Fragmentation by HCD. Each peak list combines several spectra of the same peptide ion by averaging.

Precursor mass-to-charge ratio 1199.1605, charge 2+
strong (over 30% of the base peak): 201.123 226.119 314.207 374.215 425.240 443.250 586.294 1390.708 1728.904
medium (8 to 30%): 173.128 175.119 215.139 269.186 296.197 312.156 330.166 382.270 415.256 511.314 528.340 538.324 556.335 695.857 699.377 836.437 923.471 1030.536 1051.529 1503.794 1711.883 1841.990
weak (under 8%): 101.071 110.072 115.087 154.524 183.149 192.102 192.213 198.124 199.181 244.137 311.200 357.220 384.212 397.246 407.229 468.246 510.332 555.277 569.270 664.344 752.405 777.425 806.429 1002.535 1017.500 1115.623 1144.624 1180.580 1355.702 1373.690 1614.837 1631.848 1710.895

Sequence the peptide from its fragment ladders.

The uncharged mass of the precursor at m/z 1199.1605 (2+) is 2396.306 Da.

y-ion ladder, read starting at the C-terminus, from H2O plus a proton (19.018):
y1 175.119: +156.101 = R
y3 374.215: +199.096 = a gap that could be A + Q
y5 586.294: +212.079 = a gap that could be D + P
y6 699.377: +113.083 = L/I
y7 836.437: +137.060 = H
y8 923.471: +87.034 = S
y9 1051.529: +128.058 = Q
y10 1180.580: +129.051 = E
y12 1390.708: +210.128 = a gap that could be L/I + P
y13 1503.794: +113.086 = L/I
y14 1631.848: +128.054 = Q
y15 1728.904: +97.056 = P
y16 1841.990: +113.086 = L/I
MH+ - last y ion: 555.32 = residues left unassigned

b series | from N-terminus | start H+ (1.007):
b2 201.123: +200.116 = a gap that could be L/I + S, or T + V
b3 314.207: +113.084 = L/I
b4 443.250: +129.043 = E
b5 556.335: +113.085 = L/I

Putting the steps together: {200.116}LELLPQL{210.128}EQSHL{212.079}{199.096}R. This is not a full sequence. Each L may be isoleucine.

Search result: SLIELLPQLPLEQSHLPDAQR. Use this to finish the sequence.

SL weighs 200.116, for the gap of 200.116.
PL weighs 210.137, for the gap of 210.128.
PD weighs 212.080, for the gap of 212.079.
AQ weighs 199.096, for the gap of 199.096.
Peptide mass: 2396.306 Da (calculated).

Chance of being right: 99%
Peak identities: imm Q at 101.07, imm H at 110.07, a2 at 173.13, y1 at 175.12, PQ-CO internal at 198.12, b2 at 201.12, PQ internal at 226.12, b3-H2O at 296.20, b3 at 314.21, y3 at 374.22, a4 at 415.26, b4-H2O at 425.24, b4 at 443.25, PLEQ internal at 468.25, a5 at 528.34, b5-H2O at 538.32, PLEQS internal at 555.28, b5 at 556.34, y5-NH3 at 569.27, y5 at 586.29, y12 2+ at 695.86, y6 at 699.38, y13 2+ at 752.41, y7 at 836.44, y8 at 923.47, y9 at 1051.53, y10 at 1180.58, y12-NH3 at 1373.69, y12 at 1390.71, y13 at 1503.79, y14-NH3 at 1614.84, y14 at 1631.85, y15-H2O at 1710.90, y15-NH3 at 1711.88, y15 at 1728.90, y16 at 1841.99